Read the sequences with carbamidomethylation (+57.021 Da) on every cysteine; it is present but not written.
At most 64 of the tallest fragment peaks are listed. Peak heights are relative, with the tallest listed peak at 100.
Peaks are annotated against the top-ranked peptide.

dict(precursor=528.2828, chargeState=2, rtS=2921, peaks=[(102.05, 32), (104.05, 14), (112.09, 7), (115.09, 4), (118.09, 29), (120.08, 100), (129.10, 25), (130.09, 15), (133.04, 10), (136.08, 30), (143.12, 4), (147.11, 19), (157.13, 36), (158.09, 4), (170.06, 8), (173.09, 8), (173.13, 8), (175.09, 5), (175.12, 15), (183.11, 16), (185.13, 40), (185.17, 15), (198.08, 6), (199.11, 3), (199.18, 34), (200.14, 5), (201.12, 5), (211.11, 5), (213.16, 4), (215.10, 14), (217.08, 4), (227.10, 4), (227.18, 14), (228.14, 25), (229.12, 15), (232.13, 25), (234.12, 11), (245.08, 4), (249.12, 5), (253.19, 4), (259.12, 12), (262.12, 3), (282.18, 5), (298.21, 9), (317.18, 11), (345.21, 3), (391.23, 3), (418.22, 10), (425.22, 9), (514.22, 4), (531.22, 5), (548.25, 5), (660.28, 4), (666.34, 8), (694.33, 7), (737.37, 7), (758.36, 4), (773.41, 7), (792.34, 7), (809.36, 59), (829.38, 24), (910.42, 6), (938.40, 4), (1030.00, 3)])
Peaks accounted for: 120.08 is Imm-F | 199.18 is a2 | 136.08 is Imm-Y | 829.38 is y7 | 175.12 is y1 | 227.18 is b2 | 298.21 is b3 | 425.22 is y3 | 112.09 is Imm-R-NH3 | 758.36 is y6 | 158.09 is y1-NH3
Candidates, best first:
1. ILAAFDSYR (strong, 90%)
Precursor error: +6.0 ppm | Protein: Selenocysteine-specific translation elongation factor (HMPREF9195_00080, A0AA87NSS5) | Measured neutral mass: 1054.551 Da | Order taken from the database: A4-D6, S7-Y8

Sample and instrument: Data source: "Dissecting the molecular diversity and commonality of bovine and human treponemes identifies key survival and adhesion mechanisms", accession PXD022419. Sample details: organism: Treponema sp. T19; material: cell pellet. Protease: trypsin. Mass spectrometer: Q Exactive.